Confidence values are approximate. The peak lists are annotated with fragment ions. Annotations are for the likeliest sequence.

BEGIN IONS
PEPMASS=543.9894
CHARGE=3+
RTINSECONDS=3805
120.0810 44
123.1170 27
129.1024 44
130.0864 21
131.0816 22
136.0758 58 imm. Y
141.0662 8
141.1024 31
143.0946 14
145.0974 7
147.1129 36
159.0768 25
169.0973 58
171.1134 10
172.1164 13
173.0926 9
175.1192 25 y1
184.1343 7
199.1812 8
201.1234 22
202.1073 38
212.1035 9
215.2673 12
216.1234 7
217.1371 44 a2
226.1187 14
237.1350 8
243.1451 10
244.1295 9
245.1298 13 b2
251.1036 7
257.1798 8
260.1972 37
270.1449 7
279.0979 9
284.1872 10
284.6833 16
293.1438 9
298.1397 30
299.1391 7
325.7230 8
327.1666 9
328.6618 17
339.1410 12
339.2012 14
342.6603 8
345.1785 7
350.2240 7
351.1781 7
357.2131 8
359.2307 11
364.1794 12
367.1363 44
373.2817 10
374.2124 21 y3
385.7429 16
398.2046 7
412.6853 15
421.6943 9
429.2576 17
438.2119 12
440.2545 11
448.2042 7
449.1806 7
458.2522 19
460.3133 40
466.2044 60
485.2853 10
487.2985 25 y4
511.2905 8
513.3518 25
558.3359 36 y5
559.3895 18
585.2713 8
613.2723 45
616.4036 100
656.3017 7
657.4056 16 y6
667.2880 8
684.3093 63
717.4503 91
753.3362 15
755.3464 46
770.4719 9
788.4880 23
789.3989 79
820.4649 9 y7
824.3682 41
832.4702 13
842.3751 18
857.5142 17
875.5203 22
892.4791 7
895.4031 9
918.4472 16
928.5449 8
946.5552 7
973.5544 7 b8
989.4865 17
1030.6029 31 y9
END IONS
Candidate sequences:
1. MLLNKPIYVALAQR | probable
Modifications: none | Monoisotopic mass: 1628.9436 Da | Error: +1.7 ppm | Backbone bonds with an ion: 8 of 13 | Protein match: Polyadenylate-binding protein (PABP, D8LTD5) | Taxon: Ectocarpus siliculosus

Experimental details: The sample was taken from Ectocarpus siliculosus. Experimental condition: strain: Ec32; material: histones from isolated nuclei; extract: acid-extracted histones, SDS-PAGE gel band, protease digest. The enzyme used for digestion was trypsin. How were the spectra acquired? On Q Exactive HF-X, using HCD.